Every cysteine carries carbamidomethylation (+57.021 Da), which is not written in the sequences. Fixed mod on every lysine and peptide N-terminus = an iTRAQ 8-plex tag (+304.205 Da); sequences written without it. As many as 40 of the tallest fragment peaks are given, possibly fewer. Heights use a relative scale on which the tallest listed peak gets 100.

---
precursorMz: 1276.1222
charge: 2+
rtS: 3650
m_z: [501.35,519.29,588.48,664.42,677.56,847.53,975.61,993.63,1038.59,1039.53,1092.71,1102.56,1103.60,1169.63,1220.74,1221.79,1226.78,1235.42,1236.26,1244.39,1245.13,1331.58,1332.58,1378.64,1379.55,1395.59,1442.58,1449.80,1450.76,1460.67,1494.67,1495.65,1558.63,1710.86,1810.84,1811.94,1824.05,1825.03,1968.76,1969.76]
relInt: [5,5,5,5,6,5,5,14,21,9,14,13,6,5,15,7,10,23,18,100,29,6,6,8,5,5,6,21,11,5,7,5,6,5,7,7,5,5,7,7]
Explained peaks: 501.35 (b2-H2O) | 519.29 (b2) | 588.48 (b3-H2O) | 677.56 (b4) | 847.53 (b6-H2O) | 975.61 (b7-H2O) | 993.63 (b7) | 1092.71 (b8) | 1102.56 (y8) | 1103.60 (y8 isotope) | 1220.74 (b9) | 1221.79 (b9 isotope) | 1331.58 (y11) | 1332.58 (y11 isotope) | 1442.58 (y12-NH3) | 1449.80 (b12) | 1450.76 (b12 isotope) | 1558.63 (y13) | 1710.86 (b14) | 1824.05 (b15) | 1825.03 (b15 isotope)
Suggested sequence: TISASTQVQGGDFNLYENM[Oxidation]R
Confidence in the match: strong, 90%
Mods: oxidation on M19 | Elemental formula: C101[13C]7H171N30[15N]O38S | Share of listed intensity explained: 37% | Bond coverage: 8 of 19 | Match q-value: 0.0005 | Residues the ladder does not order: T1-I2, S3-A4, S5-Q7, G10-D12, F13-N14, Y16-R20

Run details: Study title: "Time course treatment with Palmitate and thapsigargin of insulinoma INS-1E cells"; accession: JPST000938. Material from Rattus rattus was analysed. The peptides result from digestion with trypsin. Spectra from LTQ Orbitrap Velos, fragmentation method CID. The fragment scans are low resolution (about ±0.5 m/z).